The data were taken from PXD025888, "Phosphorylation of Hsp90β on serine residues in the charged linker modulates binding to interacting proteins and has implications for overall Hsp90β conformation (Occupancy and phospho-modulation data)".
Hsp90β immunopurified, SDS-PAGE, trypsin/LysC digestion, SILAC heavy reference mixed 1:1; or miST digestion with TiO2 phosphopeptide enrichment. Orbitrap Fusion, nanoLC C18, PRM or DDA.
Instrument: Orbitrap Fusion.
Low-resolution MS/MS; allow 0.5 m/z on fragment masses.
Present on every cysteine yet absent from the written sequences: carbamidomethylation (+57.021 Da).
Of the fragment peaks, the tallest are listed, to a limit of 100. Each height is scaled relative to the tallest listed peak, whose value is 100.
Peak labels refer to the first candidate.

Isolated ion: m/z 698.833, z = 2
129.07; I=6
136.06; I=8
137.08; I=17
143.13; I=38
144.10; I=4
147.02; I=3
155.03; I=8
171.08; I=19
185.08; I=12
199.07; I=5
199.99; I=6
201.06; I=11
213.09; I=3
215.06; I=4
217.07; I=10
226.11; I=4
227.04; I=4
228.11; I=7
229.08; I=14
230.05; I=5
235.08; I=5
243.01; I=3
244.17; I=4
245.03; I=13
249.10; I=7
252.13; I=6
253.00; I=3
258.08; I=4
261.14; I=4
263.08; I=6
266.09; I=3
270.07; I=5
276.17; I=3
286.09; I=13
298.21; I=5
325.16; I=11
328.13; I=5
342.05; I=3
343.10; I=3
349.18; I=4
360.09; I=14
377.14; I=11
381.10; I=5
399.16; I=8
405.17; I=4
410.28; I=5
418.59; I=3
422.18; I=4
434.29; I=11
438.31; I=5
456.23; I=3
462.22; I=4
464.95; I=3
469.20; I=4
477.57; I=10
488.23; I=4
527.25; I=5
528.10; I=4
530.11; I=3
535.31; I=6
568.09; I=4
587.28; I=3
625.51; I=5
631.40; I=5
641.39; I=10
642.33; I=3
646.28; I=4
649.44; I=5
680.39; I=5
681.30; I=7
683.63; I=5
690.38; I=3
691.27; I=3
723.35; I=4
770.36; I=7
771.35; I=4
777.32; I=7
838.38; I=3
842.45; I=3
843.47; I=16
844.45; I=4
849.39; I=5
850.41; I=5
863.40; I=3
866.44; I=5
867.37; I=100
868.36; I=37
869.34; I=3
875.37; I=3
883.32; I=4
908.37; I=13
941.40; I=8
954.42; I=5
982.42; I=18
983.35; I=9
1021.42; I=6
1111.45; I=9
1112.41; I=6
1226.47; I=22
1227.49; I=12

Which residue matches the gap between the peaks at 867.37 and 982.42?
Gap 115.05: aspartate (D), residue mass 115.03.

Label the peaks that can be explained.
185.08 = y1 | 298.21 = y2 | 399.16 = y3 | 527.25 = y4 | 641.39 = y5 | 770.36 = y6 | 867.37 = y7 | 434.29 = y7²⁺ | 982.42 = y8 | 1111.45 = y9 | 1226.47 = y10 | 171.08 = b2 | 286.09 = b3 | 530.11 = b5 | 849.39 = y7-H2O | 850.41 = y7-NH3 | 143.13 = a2 | 258.08 = a3 | 642.33 = y5 M+1 | 771.35 = y6 M+1 | 868.36 = y7 M+1 | 983.35 = y8 M+1 | 1112.41 = y9 M+1 | 1227.49 = y10 M+1

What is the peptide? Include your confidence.
AVDEDPENQTLR[Label:13C(6)15N(4)] [firm]